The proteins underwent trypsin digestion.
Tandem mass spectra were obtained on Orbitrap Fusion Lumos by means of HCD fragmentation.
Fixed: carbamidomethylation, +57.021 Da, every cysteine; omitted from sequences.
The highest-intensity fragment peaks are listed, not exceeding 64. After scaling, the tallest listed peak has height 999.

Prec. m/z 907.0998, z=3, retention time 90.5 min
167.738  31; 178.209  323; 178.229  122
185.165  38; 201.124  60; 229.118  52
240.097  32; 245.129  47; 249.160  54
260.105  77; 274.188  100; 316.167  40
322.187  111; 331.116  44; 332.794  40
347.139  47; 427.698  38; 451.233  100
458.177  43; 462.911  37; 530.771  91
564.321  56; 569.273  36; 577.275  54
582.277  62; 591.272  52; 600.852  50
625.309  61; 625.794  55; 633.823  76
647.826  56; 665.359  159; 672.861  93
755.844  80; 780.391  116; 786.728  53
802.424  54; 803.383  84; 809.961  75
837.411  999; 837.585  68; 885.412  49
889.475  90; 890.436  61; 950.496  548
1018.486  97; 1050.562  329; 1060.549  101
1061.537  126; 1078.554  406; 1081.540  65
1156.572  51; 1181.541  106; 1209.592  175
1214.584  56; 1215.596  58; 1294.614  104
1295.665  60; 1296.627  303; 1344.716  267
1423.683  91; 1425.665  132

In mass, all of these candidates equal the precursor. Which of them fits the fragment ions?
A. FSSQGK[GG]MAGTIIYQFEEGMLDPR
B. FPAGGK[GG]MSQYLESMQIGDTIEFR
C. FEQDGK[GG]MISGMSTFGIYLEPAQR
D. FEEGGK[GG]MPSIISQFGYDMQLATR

B - FPAGGK[GG]MSQYLESMQIGDTIEFR. b and y ions matched to peaks: 1 for A, 23 for B, 0 for C and 0 for D.

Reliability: confident
What each peak is:
ion	m/z
y2	322.187
y3	451.233
y4	564.321
y5	665.359
y6	780.391
y7	837.411
y8	950.496
y9	1078.554
y10	1209.592
y11	1296.627
y12	1425.665
b2	245.129
b3	316.167
b7	803.383
b8	890.436
b9	1018.486
b10	1181.541
b10 2+	591.272
b11	1294.614
b11 2+	647.826
b12	1423.683
b13 2+	755.844
b15 2+	885.412
y9-H2O	1060.549
y9-NH3	1061.537
y9-H2O 2+	530.771
b10-H2O 2+	582.277
int MQ	260.105
int MSQ	347.139